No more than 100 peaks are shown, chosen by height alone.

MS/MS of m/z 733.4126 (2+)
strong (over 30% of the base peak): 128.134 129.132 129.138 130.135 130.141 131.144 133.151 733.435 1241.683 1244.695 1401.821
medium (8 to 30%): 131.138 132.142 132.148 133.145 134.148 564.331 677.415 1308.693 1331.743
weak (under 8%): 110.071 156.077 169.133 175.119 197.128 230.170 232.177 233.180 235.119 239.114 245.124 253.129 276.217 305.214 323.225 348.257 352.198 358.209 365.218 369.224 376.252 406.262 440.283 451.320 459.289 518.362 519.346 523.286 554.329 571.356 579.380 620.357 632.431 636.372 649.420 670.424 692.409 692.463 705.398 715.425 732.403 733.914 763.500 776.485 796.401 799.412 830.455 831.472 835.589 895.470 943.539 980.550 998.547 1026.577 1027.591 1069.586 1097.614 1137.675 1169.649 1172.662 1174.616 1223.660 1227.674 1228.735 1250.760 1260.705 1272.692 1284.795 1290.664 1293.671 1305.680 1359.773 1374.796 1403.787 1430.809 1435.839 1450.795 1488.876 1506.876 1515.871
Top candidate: (+304.21)-AM(+15.99)LC(+57.02)VPVISR (fairly high)
Mods: a TMTpro tag on the N-terminus, oxidation on M2 and carbamidomethylation on C4
Chemical formula: C57[13C]7H113N15[15N]2O17S2
Calculated monoisotopic mass: 1464.8117 Da
Precursor mass error: -0.7 ppm
Intensity explained: 48%
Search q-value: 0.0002
Protein: cGMP-dependent 3',5'-cyclic phosphodiesterase (Pde2a, Q01062)
Position in protein: 317-326
Neutral mass: 1464.811 Da
What each peak is:
mz,ion
128.134,reporter ion
129.132,reporter ion
129.138,reporter ion
130.135,reporter ion
130.141,reporter ion
131.138,reporter ion
131.144,reporter ion
132.142,reporter ion
132.148,reporter ion
133.145,reporter ion
133.151,reporter ion
134.148,reporter ion
175.119,y1
245.124,y2-NH3
305.214,tag ion
348.257,a1
358.209,y3-NH3
376.252,b1
459.289,b2-CH4SO
523.286,b2
554.329,y5-NH3
571.356,y5
636.372,b3
670.424,y6
732.403,b4-CH4SO
796.401,b4
830.455,y7
831.472,b5-CH4SO
895.470,b5
943.539,y8
1026.577,y9-CH4SO
1027.591,b7-CH4SO

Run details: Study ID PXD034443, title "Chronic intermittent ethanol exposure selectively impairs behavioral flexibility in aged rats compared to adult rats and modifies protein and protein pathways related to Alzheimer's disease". Sample origin: Rattus norvegicus. Experimental condition: material: hippocampus; time: aged (70 weeks old at start); tmt mix: ethanol gavage and water gavage rats; fraction: 11. Protein digestion was performed with trypsin. The instrument in this experiment was Q Exactive HF.